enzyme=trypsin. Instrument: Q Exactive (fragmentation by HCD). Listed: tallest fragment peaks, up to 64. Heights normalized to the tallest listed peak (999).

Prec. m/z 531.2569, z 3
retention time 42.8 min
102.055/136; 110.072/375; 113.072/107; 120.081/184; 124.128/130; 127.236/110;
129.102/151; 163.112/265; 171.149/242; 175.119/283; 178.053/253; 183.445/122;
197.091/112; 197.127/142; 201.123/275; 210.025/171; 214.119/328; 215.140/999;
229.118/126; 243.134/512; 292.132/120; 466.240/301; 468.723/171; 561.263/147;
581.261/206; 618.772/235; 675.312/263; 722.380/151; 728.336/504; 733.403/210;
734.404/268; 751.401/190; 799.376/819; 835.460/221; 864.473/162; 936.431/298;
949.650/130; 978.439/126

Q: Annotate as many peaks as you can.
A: 175.119 y1; 466.240 y3; 581.261 y4; 728.336 y5; 799.376 y6; 936.431 y7; 468.723 y7^2; 561.263 y9^2; 618.772 y10^2; 675.312 y11^2; 243.134 b2; 215.140 a2; 201.123 internal-ID-CO; 229.118 internal-ID; 102.055 E immonium; 110.072 H immonium; 120.081 F immonium

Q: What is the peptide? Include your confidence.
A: LEIDANHAFDQYR [99%]